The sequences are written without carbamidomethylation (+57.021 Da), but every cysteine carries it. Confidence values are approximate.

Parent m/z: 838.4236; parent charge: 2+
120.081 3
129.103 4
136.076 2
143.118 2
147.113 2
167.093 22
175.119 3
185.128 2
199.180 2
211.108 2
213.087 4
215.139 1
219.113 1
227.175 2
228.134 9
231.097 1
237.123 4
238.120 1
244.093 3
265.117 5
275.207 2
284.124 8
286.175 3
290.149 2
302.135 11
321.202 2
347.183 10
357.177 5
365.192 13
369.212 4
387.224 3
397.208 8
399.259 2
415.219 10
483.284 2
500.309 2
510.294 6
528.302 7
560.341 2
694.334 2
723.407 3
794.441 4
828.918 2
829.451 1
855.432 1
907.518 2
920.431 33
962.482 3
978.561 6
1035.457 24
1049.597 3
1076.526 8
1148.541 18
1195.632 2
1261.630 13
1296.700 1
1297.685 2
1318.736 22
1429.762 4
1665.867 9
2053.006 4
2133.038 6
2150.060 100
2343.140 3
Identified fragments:
m/z 147.113: y1
m/z 694.334: y7
m/z 920.431: y9
m/z 1035.457: y10
m/z 1148.541: y11
m/z 1261.630: y12
m/z 231.097: b2
m/z 302.135: b3
m/z 415.219: b4
m/z 528.302: b5
m/z 129.103: y1-H2O
m/z 213.087: b2-H2O
m/z 284.124: b3-H2O
m/z 397.208: b4-H2O
m/z 510.294: b5-H2O
m/z 387.224: a4
m/z 500.309: a5
m/z 286.175: TAL internal
m/z 399.259: TALL internal
Peptide matches:
  ETALLIDPENSSSATK - confident
Precursor error: +0.9 ppm
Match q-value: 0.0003
Protein's organism: Nematostella vectensis

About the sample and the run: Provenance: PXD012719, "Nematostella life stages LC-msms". Source organism: Nematostella vectensis. Protease used: trypsin. Recorded on Q Exactive. Processing: isotope clusters collapsed and converted to charge 1; other peaks left as measured.